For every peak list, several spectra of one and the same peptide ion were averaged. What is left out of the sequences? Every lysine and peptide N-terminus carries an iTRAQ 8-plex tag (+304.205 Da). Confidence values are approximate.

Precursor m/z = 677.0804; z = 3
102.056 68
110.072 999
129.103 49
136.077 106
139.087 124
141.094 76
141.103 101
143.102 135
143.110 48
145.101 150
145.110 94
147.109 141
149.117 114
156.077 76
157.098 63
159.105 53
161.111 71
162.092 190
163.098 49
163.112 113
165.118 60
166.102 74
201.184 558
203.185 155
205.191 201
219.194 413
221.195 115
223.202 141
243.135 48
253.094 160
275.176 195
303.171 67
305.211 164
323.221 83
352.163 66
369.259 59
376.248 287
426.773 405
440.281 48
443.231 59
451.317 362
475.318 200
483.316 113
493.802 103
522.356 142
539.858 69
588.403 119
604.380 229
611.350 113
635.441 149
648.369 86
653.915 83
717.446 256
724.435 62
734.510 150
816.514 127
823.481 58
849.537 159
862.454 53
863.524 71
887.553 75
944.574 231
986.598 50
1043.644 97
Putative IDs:
1) AVLEVAGVHN(deam)VLAK (firm)
Mods: deamidation on N10
Calculated mass: 2028.2193 Da
Backbone bonds with an ion: 13 of 13
Labelled peaks: 102.06 (imm(E)), 110.07 (imm(H)), 305.21 (whole tag), 352.16 (internal VHN(deam)), 376.25 (b1+), 451.32 (y1+), 475.32 (b2+), 493.80 (y6++), 522.36 (y2+), 588.40 (b3+), 635.44 (y3+), 648.37 (b10++), 717.45 (b4+), 734.51 (y4+), 816.51 (b5+), 849.54 (y5+), 887.55 (b6+), 944.57 (b7+), 986.60 (y6+), 1043.64 (b8+)

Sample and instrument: Sample species: Escherichia coli. Precursor fragmentation: HCD.